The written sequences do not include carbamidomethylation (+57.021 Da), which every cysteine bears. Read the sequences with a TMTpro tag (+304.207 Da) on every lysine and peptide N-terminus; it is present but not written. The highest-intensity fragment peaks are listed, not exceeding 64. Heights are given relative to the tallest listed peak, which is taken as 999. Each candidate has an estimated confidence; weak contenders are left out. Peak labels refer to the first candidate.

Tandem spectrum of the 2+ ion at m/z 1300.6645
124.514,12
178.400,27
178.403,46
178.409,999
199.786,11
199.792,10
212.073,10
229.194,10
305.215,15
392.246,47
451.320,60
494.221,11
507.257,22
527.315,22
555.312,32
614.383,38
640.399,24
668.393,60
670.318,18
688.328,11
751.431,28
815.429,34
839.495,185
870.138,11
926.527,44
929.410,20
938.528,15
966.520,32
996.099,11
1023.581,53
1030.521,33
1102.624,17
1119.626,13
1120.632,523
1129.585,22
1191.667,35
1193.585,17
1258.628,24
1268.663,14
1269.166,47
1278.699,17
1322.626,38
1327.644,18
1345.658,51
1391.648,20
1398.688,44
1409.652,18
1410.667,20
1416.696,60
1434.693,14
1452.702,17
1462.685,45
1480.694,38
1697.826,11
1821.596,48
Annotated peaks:
mz,ion
451.320,y1 +K
614.383,y2 +Y
839.495,y4 +PQ
926.527,y5 +S
1023.581,y6 +P
1120.632,y7 +P
1191.667,y8 +A
1278.699,y9 +S
392.246,b1 +S
555.312,b2 +Y
668.393,b3 +L
815.429,b4 +M[+15.9949]
1030.521,b6 +TN
1193.585,b7 +Y
1322.626,b8 +E
1409.652,b9 +S
1480.694,b10 +A
1102.624,y7-H2O
751.431,b4-CH4SO
966.520,b6-CH4SO
1129.585,b7-CH4SO
1258.628,b8-CH4SO
1345.658,b9-CH4SO
1391.648,b9-H2O
1416.696,b10-CH4SO
1462.685,b10-H2O
1697.826,b13-CH4SO
527.315,a2
640.399,a3
1452.702,a10
1268.663,p-CH4SO²⁺
507.257,PPSPQ internal
670.318,PPSPQY internal
305.215,tag ion
1410.667,b9 isotope
Best hit: SYLM[+15.9949]TNYESAPPSPQYK (high)
Matched intensity: 56%; Backbone bonds with an ion: 14 of 16; Protein: Gamma-glutamylcyclotransferase (GGCT, O75223); Residues: 124-140; Organism: Homo sapiens; Measured neutral mass: 2599.314 Da; Order taken from the database: T5-N6, P14-Q15

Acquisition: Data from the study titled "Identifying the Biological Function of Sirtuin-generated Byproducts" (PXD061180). The sample derives from Homo sapiens. Conditions of this sample: strain: HCT116; material: cell lysate; extract: soluble fraction after 48-58 °C heat gradient; multiplexed treatments: water control, O-acetyl-ADP-ribose, ADP-ribose, nicotinamide, NAD, AMP (1 mM each). Proteins were cut into peptides with trypsin. Instrument: Orbitrap Fusion Lumos, HCD.